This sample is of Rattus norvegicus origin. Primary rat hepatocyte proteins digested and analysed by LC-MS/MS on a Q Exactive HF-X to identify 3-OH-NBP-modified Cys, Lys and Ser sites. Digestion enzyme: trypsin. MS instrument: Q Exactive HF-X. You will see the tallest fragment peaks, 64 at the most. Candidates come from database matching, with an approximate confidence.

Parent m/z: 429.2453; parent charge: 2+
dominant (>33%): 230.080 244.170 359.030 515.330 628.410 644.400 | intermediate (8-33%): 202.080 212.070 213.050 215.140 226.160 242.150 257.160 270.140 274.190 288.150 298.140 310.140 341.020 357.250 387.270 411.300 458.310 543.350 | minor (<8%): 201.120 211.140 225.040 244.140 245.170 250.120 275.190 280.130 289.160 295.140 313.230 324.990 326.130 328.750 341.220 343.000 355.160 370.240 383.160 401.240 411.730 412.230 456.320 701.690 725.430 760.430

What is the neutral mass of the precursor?
856.476 Da, the result of (m/z minus 1.00728) times 2.

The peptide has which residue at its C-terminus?
Arginine (R)

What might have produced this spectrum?
1. DNLGALVR | 99%

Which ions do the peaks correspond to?
y2 274.190 | y3 387.270 | y4 458.310 | y5 515.330 | y6 628.410 | b2 230.080 | y2-NH3 257.160 | y3-NH3 370.240 | y7-NH3 725.430 | b2-H2O 212.070 | b2-NH3 213.050 | b3-NH3 326.130 | b4-NH3 383.160 | a2 202.080 | int. LGA 242.150 | int. GALV 341.220

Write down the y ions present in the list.
y2, y3, y4, y5 and y6.